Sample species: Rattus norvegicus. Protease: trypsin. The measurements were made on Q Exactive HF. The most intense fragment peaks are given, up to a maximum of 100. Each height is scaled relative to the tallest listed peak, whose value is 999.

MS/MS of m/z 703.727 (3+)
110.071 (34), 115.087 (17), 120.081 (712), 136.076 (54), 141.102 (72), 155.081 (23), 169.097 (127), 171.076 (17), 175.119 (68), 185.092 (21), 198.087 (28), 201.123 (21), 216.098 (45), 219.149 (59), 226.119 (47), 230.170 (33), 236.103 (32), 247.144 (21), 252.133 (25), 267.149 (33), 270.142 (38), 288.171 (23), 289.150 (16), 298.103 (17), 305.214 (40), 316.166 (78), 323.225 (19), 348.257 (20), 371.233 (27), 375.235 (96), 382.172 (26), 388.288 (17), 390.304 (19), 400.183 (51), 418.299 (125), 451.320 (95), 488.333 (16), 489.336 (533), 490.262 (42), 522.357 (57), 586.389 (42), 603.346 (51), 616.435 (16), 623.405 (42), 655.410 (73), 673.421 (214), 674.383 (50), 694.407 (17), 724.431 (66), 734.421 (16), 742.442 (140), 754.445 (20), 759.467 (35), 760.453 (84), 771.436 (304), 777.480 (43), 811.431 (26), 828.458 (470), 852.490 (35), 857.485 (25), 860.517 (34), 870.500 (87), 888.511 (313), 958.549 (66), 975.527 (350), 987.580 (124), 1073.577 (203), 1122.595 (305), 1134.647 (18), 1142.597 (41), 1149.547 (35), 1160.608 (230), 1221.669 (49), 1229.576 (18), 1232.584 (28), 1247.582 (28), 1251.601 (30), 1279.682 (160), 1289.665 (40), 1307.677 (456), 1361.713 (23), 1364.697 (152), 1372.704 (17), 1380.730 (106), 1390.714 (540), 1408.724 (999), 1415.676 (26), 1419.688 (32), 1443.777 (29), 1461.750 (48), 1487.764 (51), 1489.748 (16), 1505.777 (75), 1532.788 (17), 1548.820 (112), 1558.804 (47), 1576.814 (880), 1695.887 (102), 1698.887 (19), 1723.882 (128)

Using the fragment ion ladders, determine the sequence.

Neutral mass 2108.159 Da (precursor m/z 703.727, 3+).

y series from the C-terminal end, starting value H2O + H+ (19.018):
y1 175.119: +156.101 = R
y3 375.235: +200.116 = possibly L/I + S, or T + V
y4 490.262: +115.027 = D
y5 603.346: +113.084 = L/I
y6 674.383: +71.037 = A
y7 771.436: +97.053 = P
y8 828.458: +57.022 = G
y9 975.527: +147.069 = F
y10 1122.595: +147.068 = F
y11 1221.669: +99.074 = V
Interval from the last y ion to the full peptide (MH+): 887.50 = a gap, left open

b series from the N-terminal end, starting value H+ (1.007):
b1 418.299: +417.292 = L/I with the terminal +304.21
b2 489.336: +71.037 = A
b3 586.389: +97.053 = P
b4 673.421: +87.032 = S
b5 760.453: +87.032 = S
b6 888.511: +128.058 = Q
b7 987.580: +99.069 = V
b8 1134.647: +147.067 = F

Result: (tmtpro)-LAPSSQVFFGPALD(200.116 Da)R, incomplete where a mass is shown. I and L are not distinguished.

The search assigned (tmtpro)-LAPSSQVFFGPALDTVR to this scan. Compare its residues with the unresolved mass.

200.116 Da is TV, whose residues add up to 200.116.
The whole peptide comes to 2108.159 Da, against 2108.159 measured.

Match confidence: 0.99
Assigned peaks: 120.081 is imm. F | 141.102 is internal AP-CO | 155.081 is internal GP | 169.097 is internal AP | 175.119 is y1 | 185.092 is internal PS | 198.087 is internal SQ-H2O | 201.123 is internal TV | 216.098 is internal SQ | 219.149 is internal VF-CO | 226.119 is internal GPA | 247.144 is internal VF | 305.214 is tag ion | 375.235 is y3 | 390.304 is a1 | 400.183 is internal PSSQ | 418.299 is b1 | 489.336 is b2 | 490.262 is y4 | 586.389 is b3 | 603.346 is y5 | 655.410 is b4-H2O | 673.421 is b4 | 674.383 is y6 | 742.442 is b5-H2O | 760.453 is b5 | 771.436 is y7 | 811.431 is y8-NH3 | 828.458 is y8 | 860.517 is a6 | 870.500 is b6-H2O | 888.511 is b6 | 975.527 is y9 | 987.580 is b7 | 1122.595 is y10 | 1134.647 is b8 | 1221.669 is y11 | 1505.777 is y14-H2O